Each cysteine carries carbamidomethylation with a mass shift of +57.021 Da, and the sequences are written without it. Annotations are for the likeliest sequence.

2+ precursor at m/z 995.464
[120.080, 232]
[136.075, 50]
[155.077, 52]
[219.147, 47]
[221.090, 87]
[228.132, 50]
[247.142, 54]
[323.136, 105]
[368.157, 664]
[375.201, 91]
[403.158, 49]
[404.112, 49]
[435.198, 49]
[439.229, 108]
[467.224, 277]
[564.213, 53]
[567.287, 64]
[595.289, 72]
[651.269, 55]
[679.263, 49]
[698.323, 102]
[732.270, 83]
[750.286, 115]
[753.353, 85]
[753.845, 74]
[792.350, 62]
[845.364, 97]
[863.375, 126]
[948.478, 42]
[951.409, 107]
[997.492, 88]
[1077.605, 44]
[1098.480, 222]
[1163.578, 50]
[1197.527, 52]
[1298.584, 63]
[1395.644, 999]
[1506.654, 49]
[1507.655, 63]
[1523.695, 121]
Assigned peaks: imm(F) = 120.080, imm(Y) = 136.075, int. FV-CO = 219.147, b2 = 221.090, int. VQ = 228.132, int. FV = 247.142, b3 = 368.157, int. FVQ = 375.201, y3 = 435.198, a4 = 439.229, b4 = 467.224, a5 = 567.287, b5 = 595.289, y5 = 651.269, y12^2 = 698.323, y13-H2O^2 = 753.353, y13-NH3^2 = 753.845, y8 = 951.409, y9 = 1098.480, y11 = 1298.584, y12 = 1395.644, y13 = 1523.695
Assignment: GYFVQPTVFSNVTDEMR
Confidence: 99%
Share of listed intensity explained: 75%
Bonds covered: 9 of 16
Protein match: Aldehyde dehydrogenase 1A1 (ALDH1A1, P00352)
Residues: 379-395
Residues whose order the peaks leave open: G1-Y2, T7-V8, S10-V12, T13-D14, E15-R17

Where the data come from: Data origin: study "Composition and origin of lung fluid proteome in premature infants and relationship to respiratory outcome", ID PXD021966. The sample under study is from Homo sapiens. Proteins were proteolysed with trypsin. Spectra were acquired by HCD fragmentation; the instrument was Q Exactive.